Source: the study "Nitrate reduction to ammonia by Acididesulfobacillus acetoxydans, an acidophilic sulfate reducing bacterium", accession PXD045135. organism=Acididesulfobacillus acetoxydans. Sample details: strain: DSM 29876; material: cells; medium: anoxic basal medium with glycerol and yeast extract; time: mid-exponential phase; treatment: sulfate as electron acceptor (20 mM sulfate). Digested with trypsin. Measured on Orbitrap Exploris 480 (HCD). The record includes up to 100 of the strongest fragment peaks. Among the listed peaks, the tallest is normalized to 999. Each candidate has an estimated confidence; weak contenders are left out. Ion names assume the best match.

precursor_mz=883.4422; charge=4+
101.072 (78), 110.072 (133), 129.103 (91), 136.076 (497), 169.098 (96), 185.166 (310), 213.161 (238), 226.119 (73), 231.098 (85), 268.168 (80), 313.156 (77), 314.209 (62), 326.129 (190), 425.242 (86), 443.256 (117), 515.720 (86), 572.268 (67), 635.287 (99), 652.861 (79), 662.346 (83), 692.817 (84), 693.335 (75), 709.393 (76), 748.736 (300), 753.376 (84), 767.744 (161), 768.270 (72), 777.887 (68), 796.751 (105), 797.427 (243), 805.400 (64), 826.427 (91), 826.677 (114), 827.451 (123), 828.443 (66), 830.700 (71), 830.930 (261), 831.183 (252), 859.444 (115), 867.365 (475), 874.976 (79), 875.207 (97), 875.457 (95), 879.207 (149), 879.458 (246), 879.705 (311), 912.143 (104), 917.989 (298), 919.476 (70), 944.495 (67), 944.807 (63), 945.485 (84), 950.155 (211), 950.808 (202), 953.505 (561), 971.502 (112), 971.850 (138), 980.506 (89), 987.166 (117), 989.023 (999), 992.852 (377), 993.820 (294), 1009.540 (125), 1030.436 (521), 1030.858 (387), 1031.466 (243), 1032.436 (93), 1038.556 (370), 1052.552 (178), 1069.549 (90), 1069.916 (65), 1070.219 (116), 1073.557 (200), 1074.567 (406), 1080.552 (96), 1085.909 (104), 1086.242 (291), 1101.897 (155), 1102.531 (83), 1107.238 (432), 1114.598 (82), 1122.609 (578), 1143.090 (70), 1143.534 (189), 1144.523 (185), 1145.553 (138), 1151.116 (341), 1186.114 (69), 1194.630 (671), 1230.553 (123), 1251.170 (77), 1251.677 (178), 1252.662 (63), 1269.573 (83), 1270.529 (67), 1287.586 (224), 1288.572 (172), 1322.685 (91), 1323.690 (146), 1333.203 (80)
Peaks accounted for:
827.451  y8
917.989  y18++
953.505  y19++ +A
989.023  y20++ +A
1038.556  y21++ +V
1122.609  y23++ +PA
748.736  y23+++
1151.116  y24++ +G
767.744  y24+++
1194.630  y25++ +S
796.751  y25+++
1251.170  y26++ +L
326.129  b3 +MGH
867.365  b8
1030.436  b9 +Y
515.720  b9++
1143.534  b10 +L
572.268  b10++
1230.553  b11 +S
1287.586  b12 +G
692.817  b13++ +P
944.495  y19-H2O++
980.506  y20-NH3++
1186.114  y25-NH3++
1323.690  y27-H2O++
1269.573  b12-H2O
635.287  b12-H2O++
169.098  PA internal
226.119  GPA internal
268.168  PAV internal
110.072  Imm-H
136.076  Imm-Y
1251.677  y26++ isotope
Candidates:
1. MGHPESEVYLSGPAVAAASAVRGEISHPREVVGNG: 90%
Modified residues: none | Precursor mass error: +0.7 ppm | Protein match: 3-isopropylmalate dehydratase large subunit (leuC, A0A8S0XXE3) | Residues: 390-424 | Measured neutral mass: 3529.740 Da | Order taken from the database: M1-H3, P4-V8, A18-H27, P28-G35